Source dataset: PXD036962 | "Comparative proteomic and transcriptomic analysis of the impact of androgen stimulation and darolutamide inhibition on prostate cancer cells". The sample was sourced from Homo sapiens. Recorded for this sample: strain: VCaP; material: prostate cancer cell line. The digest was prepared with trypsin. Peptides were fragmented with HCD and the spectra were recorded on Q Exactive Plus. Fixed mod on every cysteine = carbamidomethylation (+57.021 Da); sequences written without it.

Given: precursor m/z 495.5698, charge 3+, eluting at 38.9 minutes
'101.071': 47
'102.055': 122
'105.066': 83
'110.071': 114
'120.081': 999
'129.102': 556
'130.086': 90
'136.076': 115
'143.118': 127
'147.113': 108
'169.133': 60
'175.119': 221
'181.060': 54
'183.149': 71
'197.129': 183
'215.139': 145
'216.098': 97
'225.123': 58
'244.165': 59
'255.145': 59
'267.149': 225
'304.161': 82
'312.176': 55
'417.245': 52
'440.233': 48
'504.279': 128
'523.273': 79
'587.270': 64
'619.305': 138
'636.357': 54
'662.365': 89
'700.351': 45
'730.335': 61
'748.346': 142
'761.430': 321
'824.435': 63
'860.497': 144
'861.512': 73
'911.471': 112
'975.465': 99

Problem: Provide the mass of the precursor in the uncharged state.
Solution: M = (m/z − 1.00728) × 3 = 1483.688 Da.

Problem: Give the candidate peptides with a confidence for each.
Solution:
1) FFSQSSTLM[Oxidation]QHR: almost certain, 99%

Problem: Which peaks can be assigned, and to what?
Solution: 101.071 [immonium Q], 110.071 [immonium H], 120.081 [immonium F], 175.119 [y1], 267.149 [a2], 312.176 [y2], 440.233 [y3], 523.273 [y4-CH4SO], 587.270 [y4], 636.357 [y5-CH4SO], 700.351 [y5], 824.435 [y7-CH4SO], 911.471 [y8-CH4SO], 975.465 [y8]
Likely also present: ELEDSLER/2 at m/z 495.74, with 304.161 [y2], 417.245 [y3], 504.279 [y4], 619.305 [y5], 748.346 [y6]